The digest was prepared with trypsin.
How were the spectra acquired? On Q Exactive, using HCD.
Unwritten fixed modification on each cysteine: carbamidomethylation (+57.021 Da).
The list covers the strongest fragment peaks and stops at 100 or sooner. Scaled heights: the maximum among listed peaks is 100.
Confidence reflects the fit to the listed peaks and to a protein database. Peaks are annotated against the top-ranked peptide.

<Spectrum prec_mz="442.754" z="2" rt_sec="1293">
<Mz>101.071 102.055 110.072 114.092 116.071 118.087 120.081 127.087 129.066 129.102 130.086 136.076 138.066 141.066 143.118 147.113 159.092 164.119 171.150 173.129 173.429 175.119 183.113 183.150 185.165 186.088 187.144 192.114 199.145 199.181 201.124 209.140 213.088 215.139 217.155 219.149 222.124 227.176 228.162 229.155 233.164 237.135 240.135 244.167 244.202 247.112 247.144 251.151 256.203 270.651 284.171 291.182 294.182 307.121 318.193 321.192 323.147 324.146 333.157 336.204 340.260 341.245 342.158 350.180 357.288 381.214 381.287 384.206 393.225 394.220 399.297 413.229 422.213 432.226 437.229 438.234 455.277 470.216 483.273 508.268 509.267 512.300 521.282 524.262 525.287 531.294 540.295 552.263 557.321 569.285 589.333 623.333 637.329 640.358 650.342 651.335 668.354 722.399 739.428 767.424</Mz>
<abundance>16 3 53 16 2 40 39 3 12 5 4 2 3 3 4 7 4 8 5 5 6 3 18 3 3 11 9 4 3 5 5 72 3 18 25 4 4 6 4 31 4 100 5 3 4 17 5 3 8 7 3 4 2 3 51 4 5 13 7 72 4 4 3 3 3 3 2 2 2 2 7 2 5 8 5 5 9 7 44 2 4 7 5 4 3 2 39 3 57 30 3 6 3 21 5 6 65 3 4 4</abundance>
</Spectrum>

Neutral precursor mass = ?
Using (m/z − 1.00728) × 2, the mass is 883.493 Da.

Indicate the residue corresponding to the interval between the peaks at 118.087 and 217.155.
The spacing comes out at 99.068. That corresponds to valine (V), residue mass 99.068.

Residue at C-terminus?
Valine, symbol V.

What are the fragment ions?
mz,ion
118.087,y1
217.155,y2
237.135,b2
336.204,b3
483.273,b4
540.295,b5
270.651,b5 2+
668.354,b6
767.424,b7
199.145,y2-H2O
318.193,b3-H2O
650.342,b6-H2O
209.140,a2
455.277,a4
512.300,a5
640.358,a6
739.428,a7
186.088,GQ internal
219.149,VF-CO internal
247.144,VF internal
333.157,FGQ internal
432.226,VFGQ internal
101.071,imm(Q)
110.072,imm(H)
120.081,imm(F)

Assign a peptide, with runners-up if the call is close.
{"HVVFGQVV": "secure, 98%"}

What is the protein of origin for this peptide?
Peptidyl-prolyl cis-trans isomerase CYP19-1 (CYP19-1, Q38900), residues 134 to 141 (other genes whose proteins hold it: 6).

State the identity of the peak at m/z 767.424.
The annotation at m/z 767.424 is b7, which stands for the first 7 residues (HVVFGQV), charge 1+.

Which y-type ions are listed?
y1 and y2.

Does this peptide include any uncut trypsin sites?
There are none.